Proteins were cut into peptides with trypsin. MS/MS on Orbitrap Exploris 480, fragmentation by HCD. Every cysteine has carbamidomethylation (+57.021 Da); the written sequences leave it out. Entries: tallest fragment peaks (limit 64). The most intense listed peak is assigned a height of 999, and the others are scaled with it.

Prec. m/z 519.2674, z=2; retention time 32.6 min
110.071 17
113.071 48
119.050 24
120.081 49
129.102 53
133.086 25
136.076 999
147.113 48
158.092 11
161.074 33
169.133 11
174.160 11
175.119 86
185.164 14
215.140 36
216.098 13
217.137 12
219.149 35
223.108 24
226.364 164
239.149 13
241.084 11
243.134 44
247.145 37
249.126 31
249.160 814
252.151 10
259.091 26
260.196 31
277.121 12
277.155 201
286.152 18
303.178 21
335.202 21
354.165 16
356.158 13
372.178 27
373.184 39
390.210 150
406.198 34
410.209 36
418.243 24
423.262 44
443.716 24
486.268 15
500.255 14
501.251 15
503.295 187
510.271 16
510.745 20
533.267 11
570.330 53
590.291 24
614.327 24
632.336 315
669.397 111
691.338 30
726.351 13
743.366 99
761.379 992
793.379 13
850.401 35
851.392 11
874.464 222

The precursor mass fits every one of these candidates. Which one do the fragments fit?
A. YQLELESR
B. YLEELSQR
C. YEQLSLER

B

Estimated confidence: 99%
Identified fragments: {"175.12": "y1+", "303.18": "y2+", "390.21": "y3+", "503.30": "y4+", "252.15": "y4++", "632.34": "y5+", "761.38": "y6+", "874.46": "y7+", "277.16": "b2+", "406.20": "b3+", "158.09": "y1-NH3+", "286.15": "y2-NH3+", "373.18": "y3-NH3+", "486.27": "y4-NH3+", "614.33": "y5-H2O+", "743.37": "y6-H2O+", "249.16": "a2+", "215.14": "LE-CO internal", "216.10": "SQ internal", "241.08": "EE-H2O internal", "243.13": "LE internal", "259.09": "EE internal", "354.17": "LEE-H2O internal", "372.18": "LEE internal", "136.08": "imm. Y"}